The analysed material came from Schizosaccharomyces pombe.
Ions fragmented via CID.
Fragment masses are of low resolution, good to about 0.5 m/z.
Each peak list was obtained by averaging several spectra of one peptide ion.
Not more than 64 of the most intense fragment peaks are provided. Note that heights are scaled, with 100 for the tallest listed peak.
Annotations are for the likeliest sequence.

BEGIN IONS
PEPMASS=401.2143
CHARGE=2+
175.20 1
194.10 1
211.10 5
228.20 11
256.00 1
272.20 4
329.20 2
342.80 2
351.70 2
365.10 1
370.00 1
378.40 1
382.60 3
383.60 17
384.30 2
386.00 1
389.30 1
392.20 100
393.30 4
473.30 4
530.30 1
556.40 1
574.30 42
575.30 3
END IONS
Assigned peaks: y_1 +R (175.20) | y_2 +P (272.20) | y_4 +SN (473.30) | y_5 +T (574.30) | b_2 +VQ (228.20) | b_3 +T (329.20) | b_5 +SN (530.30) | b_2-NH3 (211.10) | precursor-H2O(2+) (392.20) | y_5+i (575.30)
Suggested sequence: VQTSNPR
Probability: 99%
Elemental formula: C32H56N12O12
Calculated monoisotopic mass: 800.4141 Da
Backbone bonds with an ion: 4 of 6
From protein: Probable mitochondrial phosphate carrier protein (SPBC1703.13c, Q9P7V8)
Protein's organism: Schizosaccharomyces pombe
Residues whose order the peaks leave open: V1-Q2, S4-N5